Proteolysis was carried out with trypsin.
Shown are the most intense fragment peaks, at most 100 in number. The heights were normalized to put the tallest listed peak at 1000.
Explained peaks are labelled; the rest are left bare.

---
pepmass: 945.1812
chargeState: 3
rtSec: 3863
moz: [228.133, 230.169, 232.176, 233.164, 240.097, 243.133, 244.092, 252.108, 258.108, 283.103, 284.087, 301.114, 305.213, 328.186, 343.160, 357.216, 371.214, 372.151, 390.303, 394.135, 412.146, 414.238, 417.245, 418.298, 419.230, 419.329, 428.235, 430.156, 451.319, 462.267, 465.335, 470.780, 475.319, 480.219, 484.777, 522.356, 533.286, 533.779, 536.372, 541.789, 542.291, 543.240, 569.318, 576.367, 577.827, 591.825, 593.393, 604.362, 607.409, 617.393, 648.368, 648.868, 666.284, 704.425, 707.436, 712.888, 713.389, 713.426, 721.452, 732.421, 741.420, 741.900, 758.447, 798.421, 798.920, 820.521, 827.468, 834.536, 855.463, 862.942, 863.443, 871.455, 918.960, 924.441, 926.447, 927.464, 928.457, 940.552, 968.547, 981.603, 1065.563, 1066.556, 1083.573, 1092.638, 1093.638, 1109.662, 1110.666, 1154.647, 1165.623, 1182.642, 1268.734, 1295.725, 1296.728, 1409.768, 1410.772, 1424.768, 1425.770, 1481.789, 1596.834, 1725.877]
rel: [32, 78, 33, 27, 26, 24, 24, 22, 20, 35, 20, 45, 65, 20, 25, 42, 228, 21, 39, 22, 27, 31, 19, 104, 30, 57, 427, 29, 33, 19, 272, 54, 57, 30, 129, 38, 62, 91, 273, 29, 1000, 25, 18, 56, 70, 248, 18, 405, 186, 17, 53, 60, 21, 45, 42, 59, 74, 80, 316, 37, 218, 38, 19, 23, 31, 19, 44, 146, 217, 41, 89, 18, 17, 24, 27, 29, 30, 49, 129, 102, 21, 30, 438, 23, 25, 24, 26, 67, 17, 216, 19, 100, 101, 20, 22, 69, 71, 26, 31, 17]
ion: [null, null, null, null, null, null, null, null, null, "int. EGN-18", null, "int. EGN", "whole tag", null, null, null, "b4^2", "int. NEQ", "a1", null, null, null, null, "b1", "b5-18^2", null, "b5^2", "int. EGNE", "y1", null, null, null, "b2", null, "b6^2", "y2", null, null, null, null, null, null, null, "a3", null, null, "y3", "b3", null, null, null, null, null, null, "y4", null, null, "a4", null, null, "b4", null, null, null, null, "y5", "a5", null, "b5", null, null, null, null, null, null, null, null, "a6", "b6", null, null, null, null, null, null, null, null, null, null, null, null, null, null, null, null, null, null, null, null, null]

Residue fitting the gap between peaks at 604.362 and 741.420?
Difference 137.058, in line with histidine (H) (residue mass 137.059).

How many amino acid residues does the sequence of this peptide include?
Peptide length = 20 residues.

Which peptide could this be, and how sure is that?
(+304.21)-LGEHNIEVLEGNEQFINAAK(+304.21)
Est. probability: 99%
Other contenders: none found

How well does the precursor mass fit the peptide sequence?
The calculated value is m/z 945.1828, and the resulting error is -1.7 ppm.

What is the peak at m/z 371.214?
For m/z 371.214, the assignment is b4^2: the first 4 residues (LGEH), charge 2+.